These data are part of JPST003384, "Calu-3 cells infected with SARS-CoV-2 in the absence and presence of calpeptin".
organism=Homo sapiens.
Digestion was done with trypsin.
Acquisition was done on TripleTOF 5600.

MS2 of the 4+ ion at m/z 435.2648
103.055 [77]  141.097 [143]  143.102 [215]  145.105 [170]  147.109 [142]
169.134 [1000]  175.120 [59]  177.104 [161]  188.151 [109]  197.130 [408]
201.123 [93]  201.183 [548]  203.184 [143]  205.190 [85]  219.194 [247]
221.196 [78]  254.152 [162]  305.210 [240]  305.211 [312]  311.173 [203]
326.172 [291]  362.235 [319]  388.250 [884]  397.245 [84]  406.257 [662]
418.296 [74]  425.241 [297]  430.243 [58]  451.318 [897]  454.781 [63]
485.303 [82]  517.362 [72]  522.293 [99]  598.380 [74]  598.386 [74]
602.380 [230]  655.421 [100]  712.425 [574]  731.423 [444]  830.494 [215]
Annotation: y1 (451.318) | y2 (598.386) | y4 (712.425) | y6²⁺ (454.781) | b1 (406.257) | b3 (602.380) | b4 (731.423) | b5 (830.494) | b2-H2O (485.303) | int PVGG (311.173) | int PVE (326.172) | int PVEV (425.241) | int PVEVP (522.293) | tag ion (305.211)
Assignment: [iTRAQ8plex]-TPVEVPVGGFK[iTRAQ8plex]
Est. probability: 99%
Chemical formula: C67[13C]14H132N18[15N]2O21
Calculated monoisotopic mass: 1737.0286 Da
Share of listed intensity explained: 44%
Backbone bonds with an ion: 7 of 10
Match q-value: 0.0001
Protein: Plectin (PLEC, Q15149)
Taxon: Homo sapiens